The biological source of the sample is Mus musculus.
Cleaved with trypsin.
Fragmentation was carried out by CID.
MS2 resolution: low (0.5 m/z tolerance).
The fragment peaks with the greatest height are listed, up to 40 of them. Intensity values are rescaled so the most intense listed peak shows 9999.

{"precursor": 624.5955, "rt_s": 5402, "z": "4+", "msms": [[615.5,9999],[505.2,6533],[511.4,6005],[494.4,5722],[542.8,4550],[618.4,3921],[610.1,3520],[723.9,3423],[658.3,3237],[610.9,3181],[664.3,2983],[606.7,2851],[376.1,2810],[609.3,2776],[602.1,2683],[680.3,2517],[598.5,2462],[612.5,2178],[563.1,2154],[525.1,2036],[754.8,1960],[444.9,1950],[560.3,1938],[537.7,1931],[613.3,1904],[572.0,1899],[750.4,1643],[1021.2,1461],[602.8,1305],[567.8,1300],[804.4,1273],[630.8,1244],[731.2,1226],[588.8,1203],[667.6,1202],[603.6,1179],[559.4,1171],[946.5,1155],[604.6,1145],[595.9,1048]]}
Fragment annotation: y_1 at 376.1, y_2 at 505.2, y_8²⁺ at 525.1, y_10²⁺ at 618.4, y_11²⁺ at 667.6, y_13²⁺ at 754.8, y_14²⁺ at 804.4, b_4 at 602.1, b_11²⁺ at 630.8, b_12²⁺ at 680.3, b_13²⁺ at 723.9, b_18²⁺ at 946.5, b_14-H2O²⁺ at 750.4
Candidates, best first:
#1 [+229.1629]-ISTATNAVSSVVSAASDTVEK[+229.1629] | 90%
Mods: a TMT 6/10/11-plex tag on the N-terminus and a TMT 6/10/11-plex tag on K21 | Elemental formula: C100[13C]8H185N25[15N]2O39 | Calculated monoisotopic mass: 2494.3532 Da | Matched intensity: 31% | From protein: 480-kDa ankyrinG (Ank3, W6PPR4) | Residues whose order the peaks leave open: I1-A4, T5-A7, A14-T18